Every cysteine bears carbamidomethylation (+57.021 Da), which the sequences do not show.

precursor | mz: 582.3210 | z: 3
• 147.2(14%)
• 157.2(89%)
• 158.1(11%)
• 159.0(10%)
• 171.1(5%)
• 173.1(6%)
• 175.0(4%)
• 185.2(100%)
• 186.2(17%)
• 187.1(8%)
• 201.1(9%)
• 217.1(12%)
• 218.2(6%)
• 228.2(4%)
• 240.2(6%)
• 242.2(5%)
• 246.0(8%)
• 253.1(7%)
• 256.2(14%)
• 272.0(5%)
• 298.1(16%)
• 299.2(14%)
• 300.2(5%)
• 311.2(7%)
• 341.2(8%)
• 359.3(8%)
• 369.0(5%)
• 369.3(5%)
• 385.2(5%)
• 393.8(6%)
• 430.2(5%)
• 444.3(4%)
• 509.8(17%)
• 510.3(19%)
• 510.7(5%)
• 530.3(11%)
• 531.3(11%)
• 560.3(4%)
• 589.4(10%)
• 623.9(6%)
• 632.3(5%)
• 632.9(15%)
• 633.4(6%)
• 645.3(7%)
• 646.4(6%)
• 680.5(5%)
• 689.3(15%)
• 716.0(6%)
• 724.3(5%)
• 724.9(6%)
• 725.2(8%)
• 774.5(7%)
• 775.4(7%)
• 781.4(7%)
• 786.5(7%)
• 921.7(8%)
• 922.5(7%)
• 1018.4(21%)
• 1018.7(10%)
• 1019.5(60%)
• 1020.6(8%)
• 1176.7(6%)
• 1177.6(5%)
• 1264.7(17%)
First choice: LALALSGTPFEDNRIK, very high, 99%
Modifications: none; Formula: C78H129N21O24; Monoisotopic mass: 1743.9519 Da; Mass error: -6.2 ppm; Bonds covered: 12 of 15; Source protein: Glutathione transferase (AB1Y20_001821, A0AB34K9P9)
Fragment assignments: y1 +K = 147.2; y4 +NRI = 530.3; y5 +D = 645.3; y6 +E = 774.5; y7 +F = 921.7; y8 +P = 1018.4; y8++ = 509.8; y9++ +T = 560.3; y10 +G = 1176.7; y11++ +S = 632.3; y12++ +L = 689.3; y13++ +A = 724.3; b2 +LA = 185.2; b3 +L = 298.1; b4 +A = 369.3; y2-H2O = 242.2; a2 = 157.2; a4 = 341.2; y10 M+1 = 1177.6

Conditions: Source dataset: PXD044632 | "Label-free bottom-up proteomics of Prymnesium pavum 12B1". The sample derives from Prymnesium parvum. Sample conditions: strain: 12B1; material: lyophilized cell pellet; extract: tryptic peptides (urea/SDS lysate). The digest was prepared with trypsin. MS2 spectra: HCD, acquired on Orbitrap Fusion. Fragments were measured at unit resolution, so match them within 0.5 m/z.